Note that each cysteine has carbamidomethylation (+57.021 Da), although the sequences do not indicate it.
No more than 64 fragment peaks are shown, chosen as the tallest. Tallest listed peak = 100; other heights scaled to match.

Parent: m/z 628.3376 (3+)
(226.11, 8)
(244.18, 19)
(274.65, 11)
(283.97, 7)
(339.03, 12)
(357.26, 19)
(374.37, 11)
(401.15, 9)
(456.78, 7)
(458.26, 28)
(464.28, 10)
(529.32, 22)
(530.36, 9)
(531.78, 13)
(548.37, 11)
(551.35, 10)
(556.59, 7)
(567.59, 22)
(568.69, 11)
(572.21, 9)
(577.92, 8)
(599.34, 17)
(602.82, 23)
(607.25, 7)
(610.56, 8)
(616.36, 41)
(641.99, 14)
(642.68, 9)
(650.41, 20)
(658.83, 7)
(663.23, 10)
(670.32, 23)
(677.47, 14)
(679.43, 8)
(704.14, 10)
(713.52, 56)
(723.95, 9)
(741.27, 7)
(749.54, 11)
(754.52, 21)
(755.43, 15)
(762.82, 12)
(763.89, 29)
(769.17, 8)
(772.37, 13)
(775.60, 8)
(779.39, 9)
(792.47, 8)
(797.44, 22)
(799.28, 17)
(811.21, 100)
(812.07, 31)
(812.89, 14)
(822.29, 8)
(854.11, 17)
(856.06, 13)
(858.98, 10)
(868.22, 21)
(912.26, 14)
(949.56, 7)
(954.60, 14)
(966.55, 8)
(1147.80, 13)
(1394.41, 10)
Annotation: 226.11: y2-18; 244.18: y2; 283.97: b2-17; 357.26: y3; 456.78: b8^2; 458.26: y4; 529.32: y5; 530.36: y5 iso1; 556.59: b10^2; 599.34: b5; 607.25: y11^2; 670.32: b6; 713.52: b13^2; 763.89: b14^2; 799.28: b7; 811.21: b15-18^2
Candidates, best first:
  WNAQVAEIAEELATLPK (prob. 99%)
Chemical formula: C85H135N21O27 | Theoretical neutral mass: 1881.9836 Da | Precursor error: +3.9 ppm | Matched intensity: 38% | Cleavages seen: 9 of 16 | Protein: Cytoplasmic dynein 2 heavy chain 1 (Dync2h1, Q45VK7) | Position in protein: 3185-3201 | Species: Mus musculus

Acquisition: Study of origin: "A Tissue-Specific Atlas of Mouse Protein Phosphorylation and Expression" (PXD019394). The sample was prepared from Mus musculus. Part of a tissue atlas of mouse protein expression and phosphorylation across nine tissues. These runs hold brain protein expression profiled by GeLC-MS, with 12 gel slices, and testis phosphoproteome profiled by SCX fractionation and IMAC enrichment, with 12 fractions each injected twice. Experimental condition: run type: fraction series; material: testis; extract: phosphopeptides, SCX-IMAC enrichment; fraction: 6. Proteolytic enzyme: trypsin. The peptide ions were fragmented by CID; the mass spectrometer was LTQ Orbitrap. Low-resolution MS/MS; allow 0.5 m/z on fragment masses.